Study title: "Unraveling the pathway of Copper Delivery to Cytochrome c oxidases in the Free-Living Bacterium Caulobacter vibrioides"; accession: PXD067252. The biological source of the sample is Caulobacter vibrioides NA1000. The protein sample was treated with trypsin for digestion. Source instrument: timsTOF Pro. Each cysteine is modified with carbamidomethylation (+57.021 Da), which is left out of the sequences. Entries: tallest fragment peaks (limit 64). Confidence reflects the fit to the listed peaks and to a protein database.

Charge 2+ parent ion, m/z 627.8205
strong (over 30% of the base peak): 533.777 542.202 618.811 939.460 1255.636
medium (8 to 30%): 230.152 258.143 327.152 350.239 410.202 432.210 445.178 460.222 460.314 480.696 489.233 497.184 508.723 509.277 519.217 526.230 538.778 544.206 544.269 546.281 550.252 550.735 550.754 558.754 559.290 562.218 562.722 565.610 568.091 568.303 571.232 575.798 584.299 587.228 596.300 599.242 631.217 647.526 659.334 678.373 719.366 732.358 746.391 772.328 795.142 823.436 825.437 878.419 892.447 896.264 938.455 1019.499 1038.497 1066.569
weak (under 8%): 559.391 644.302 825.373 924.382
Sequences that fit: {"STKN(+0.98)GAVSYQAK": "99%"}
Mods: deamidation on N4; Chemical formula: C53H87N15O20; Mass error: +1.0 ppm; Intensity explained: 26%; Taxon: Caulobacter vibrioides; Measured neutral mass: 1253.626 Da
Peak identities: int. AVS 258.143; b4 432.210; b5 489.233; y4 509.277; y10 2+ 533.777; y11-NH3 2+ 575.798; y11 2+ 584.299; y5 596.300; prec-H2O 2+ 618.811; b7 659.334; y8 823.436; y9 938.455; b10-H2O 1019.499; y10 1066.569